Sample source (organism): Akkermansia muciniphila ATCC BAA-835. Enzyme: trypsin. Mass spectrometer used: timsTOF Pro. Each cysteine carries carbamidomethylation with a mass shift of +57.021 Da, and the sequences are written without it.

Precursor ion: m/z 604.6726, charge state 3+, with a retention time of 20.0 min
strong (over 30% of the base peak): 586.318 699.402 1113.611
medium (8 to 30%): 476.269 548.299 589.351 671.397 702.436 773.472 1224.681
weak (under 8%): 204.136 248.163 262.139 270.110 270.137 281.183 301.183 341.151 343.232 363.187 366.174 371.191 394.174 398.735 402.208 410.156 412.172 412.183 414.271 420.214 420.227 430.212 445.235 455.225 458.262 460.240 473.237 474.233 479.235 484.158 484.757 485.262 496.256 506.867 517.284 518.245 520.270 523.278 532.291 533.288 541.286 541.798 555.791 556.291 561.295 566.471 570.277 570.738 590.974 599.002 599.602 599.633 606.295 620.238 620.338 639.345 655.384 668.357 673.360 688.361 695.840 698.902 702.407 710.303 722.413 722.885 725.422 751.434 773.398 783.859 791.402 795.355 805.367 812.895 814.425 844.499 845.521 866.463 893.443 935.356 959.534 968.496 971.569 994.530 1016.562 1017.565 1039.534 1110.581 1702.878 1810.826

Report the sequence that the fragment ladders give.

Precursor m/z 604.6726, charge 3+, neutral mass 1810.996 Da.

y series (read from the C-terminus; start 19.018, water plus a proton):
y2 248.163: +229.145 = a mass that would fit K + T
y3 363.187: +115.024 = D
y4 476.269: +113.082 = L/I
y5 589.351: +113.082 = L/I
y6 702.436: +113.085 = L/I
y7 773.472: +71.036 = A
y8 844.499: +71.027 = A
y9 959.534: +115.035 = D
y10 1016.562: +57.028 = G
y11 1113.611: +97.049 = P
Spacing between the final y ion and MH+: 698.39 = a stretch of undetermined residues

b ladder (N-terminus first), start = proton (1.007):
b(n) 473.237: +472.230 = a stretch of undetermined residues
b(n) 586.318: +113.081 = L/I
b(n) 699.402: +113.084 = L/I
b(n) 968.496: +269.094 = a stretch of undetermined residues
b(n) 1039.534: +71.038 = A
b(n) 1110.581: +71.047 = A

The steps fix <472.230>LLPGDAALLLD<229.145>, where a mass stands for residues that they leave open. Mass does not tell L from I, so L stands for either.

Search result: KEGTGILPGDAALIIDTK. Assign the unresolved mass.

472.230 Da is KEGTG, whose residues add up to 472.228.
229.145 Da is TK, whose residues add up to 229.143.
Total: 1811.004 Da calculated, 1810.996 Da from the precursor.

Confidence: 0.99
Identified fragments: 248.163 is y2+ | 270.110 is internal PGD | 363.187 is y3+ | 371.191 is internal DAAL | 398.735 is b8++ | 412.183 is internal PGDAA | 455.225 is b5-H2O+ | 458.262 is y4-H2O+ | 473.237 is b5+ | 476.269 is y4+ | 484.757 is b10++ | 485.262 is b10++ isotope | 520.270 is b11++ | 548.299 is y11-H2O++ | 555.791 is b12++ | 586.318 is b6+ | 589.351 is y5+ | 599.002 is precursor-NH3+++ | 698.902 is y14++ | 699.402 is b7+ | 702.436 is y6+ | 725.422 is b15++ | 773.472 is y7+ | 844.499 is y8+ | 959.534 is y9+ | 968.496 is b10+ | 1016.562 is y10+ | 1017.565 is y10+ isotope | 1039.534 is b11+ | 1110.581 is b12+ | 1113.611 is y11+